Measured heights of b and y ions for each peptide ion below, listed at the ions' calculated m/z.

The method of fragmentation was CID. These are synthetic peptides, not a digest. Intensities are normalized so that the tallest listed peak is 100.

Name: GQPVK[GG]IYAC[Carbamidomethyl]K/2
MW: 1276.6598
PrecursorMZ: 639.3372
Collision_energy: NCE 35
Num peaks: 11
307.143 1 y2
378.181 2 y3
541.244 3 y4
546.797 100 y8 2+
624.346 1 b5
654.328 3 y5
737.430 2 b6
896.466 4 y6
900.494 2 b7
971.531 1 b8
1092.587 13 y8

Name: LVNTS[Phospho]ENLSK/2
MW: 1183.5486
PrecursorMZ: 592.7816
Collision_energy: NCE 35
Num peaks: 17
213.160 27 b2
234.145 14 y2
327.203 14 b3
347.229 8 y3
428.250 14 b4
429.684 4 y7 2+
461.272 12 y4
486.705 39 y8 2+
536.240 11 y9 2+
724.291 2 b6
757.313 17 y6
838.334 3 b7
858.360 18 y7
951.418 8 b8
972.403 100 y8
1038.450 3 b9
1071.472 2 y9

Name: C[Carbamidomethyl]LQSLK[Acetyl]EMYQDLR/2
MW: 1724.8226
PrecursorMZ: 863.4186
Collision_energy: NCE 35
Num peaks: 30
274.122 4 b2
288.203 18 y2
402.181 16 b3
403.230 18 y3
413.200 2 y6 2+
489.213 5 b4
531.289 35 y4
562.774 1 y8 2+
602.297 11 b5
619.316 2 y9 2+
662.307 1 b10 2+
662.832 1 y10 2+
694.352 54 y5
719.821 2 b11 2+
726.861 15 y11 2+
772.402 21 b6
776.363 2 b12 2+
783.403 3 y12 2+
825.392 41 y6
901.445 14 b7
954.435 79 y7
1032.485 26 b8
1124.541 100 y8
1195.549 24 b9
1237.625 18 y9
1323.607 13 b10
1324.657 55 y10
1438.634 10 b11
1452.715 13 y11
1551.718 22 b12

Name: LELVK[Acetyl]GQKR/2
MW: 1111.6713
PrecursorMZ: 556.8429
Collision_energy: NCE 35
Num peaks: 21
175.119 6 y1
243.134 30 b2
303.214 5 y2
329.703 8 y5 2+
341.710 2 b6 2+
356.218 23 b3
379.238 12 y6 2+
431.272 5 y3
435.780 100 y7 2+
455.286 8 b4
469.787 1 b8 2+
488.294 53 y4
500.301 19 y8 2+
625.392 8 b5
658.399 65 y5
682.413 1 b6
757.468 33 y6
810.472 2 b7
870.552 29 y7
938.567 4 b8
999.595 2 y8

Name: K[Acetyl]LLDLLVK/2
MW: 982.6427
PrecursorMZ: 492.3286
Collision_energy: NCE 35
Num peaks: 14
147.113 3 y1
246.181 9 y2
256.658 4 b4 2+
284.197 25 b2
359.265 6 y3
397.281 14 b3
472.349 12 y4
512.308 8 b4
587.376 23 y5
625.392 5 b5
700.460 100 y6
738.476 10 b6
813.544 7 y7
837.544 11 b7

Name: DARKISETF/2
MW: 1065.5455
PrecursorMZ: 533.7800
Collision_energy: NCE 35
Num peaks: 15
166.086 4 y1
267.134 13 y2
343.172 5 b3
362.697 1 y6 2+
400.717 3 b7 2+
440.748 2 y7 2+
451.241 16 b8 2+
471.267 3 b4
476.267 100 y8 2+
483.209 2 y4
584.352 9 b5
671.383 3 b6
724.388 2 y6
800.426 14 b7
901.474 1 b8

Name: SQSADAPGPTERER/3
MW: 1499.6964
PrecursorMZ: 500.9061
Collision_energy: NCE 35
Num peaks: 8
216.098 20 b2
303.130 3 b3
471.244 11 y8 2+
489.194 54 b5
506.762 9 y9 2+
564.276 11 y10 2+
599.794 23 y11 2+
643.310 100 y12 2+